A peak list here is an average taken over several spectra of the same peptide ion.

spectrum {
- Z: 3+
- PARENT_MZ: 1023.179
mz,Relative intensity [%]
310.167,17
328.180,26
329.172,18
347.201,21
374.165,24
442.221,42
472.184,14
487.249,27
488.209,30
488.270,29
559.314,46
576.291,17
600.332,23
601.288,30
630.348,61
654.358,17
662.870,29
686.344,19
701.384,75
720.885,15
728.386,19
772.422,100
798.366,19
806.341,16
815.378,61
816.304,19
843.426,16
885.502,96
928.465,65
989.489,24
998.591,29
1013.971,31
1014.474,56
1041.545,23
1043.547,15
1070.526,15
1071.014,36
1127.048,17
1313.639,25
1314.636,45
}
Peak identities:
* 488.270 = y5
* 559.314 = y6 +A
* 630.348 = y7 +A
* 701.384 = y8 +A
* 772.422 = y9 +A
* 885.502 = y10 +I
* 998.591 = y11 +L
* 662.870 = y14++ +PTQ
* 1013.971 = y21++
* 1070.526 = y22++ +L
* 1127.048 = y23++ +L
* 1313.639 = y26++ +PFE
* 328.180 = b3 +(ac)-ATL
* 442.221 = b4 +N
* 686.344 = b6 +PF
* 815.378 = b7 +E
* 928.465 = b8 +L
* 1041.545 = b9 +L
* 329.172 = y3-NH3
* 654.358 = y14-NH3++
* 310.167 = b3-H2O
* 798.366 = b7-NH3
* 374.165 = internal PFE
* 487.249 = internal PFEL
* 488.209 = internal NPFE
* 600.332 = internal PFELL
* 1014.474 = y21++ isotope
* 1071.014 = y22++ isotope
Candidate: (ac)-ATLNPFELLGADDNDDPTQLIAAAAAAAQK
Match confidence: highly likely, 90%
Lower-ranked matches: nothing close
Modified residues: acetylation on the N-terminus
Formula: C133H211N35O48
Calculated monoisotopic mass: 3066.5146 Da
Backbone bonds with an ion: 14 of 29
Order not fixed by the main ion series: A1-L3, P5-F6, G10-D16, P17-Q19, A26-K30

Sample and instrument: The biological source of the sample is Zea mays. The method of fragmentation was CID.